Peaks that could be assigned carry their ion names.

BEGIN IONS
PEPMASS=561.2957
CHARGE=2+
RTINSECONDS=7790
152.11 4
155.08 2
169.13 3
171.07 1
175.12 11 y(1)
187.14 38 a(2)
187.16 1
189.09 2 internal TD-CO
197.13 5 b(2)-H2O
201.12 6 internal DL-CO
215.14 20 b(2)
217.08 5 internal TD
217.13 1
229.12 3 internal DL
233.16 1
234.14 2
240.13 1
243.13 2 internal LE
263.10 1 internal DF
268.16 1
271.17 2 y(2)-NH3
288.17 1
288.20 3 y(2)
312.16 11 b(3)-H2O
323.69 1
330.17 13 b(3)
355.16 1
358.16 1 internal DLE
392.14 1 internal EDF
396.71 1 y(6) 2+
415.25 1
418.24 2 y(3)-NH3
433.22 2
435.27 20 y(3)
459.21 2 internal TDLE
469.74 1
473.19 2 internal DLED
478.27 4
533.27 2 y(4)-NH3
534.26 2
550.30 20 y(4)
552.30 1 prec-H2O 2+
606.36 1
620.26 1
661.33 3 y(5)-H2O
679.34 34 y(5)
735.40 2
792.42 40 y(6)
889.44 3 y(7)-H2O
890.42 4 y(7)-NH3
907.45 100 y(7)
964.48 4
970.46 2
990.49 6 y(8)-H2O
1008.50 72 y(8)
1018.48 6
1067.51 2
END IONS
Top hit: ITDLEDFLR [99%]
Molecular formula: C50H80N12O17
Monoisotopic mass: 1120.5764 Da
Intensity explained: 90%
Protein: Large ribosomal subunit protein uL30 (rpmD, O67562)
Species: Aquifex aeolicus

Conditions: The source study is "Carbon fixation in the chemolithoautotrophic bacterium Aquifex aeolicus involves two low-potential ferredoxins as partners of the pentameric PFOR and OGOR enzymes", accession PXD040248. The sample was taken from Aquifex aeolicus. Recorded for this sample: strain: VF5; material: cells; medium: SME mineral medium with thiosulfate under H2/CO2; time: late exponential phase; extract: total protein extract (5% SDS), S-Trap digestion. Cleaved with trypsin. The spectra come from Q Exactive, and fragmentation was by HCD.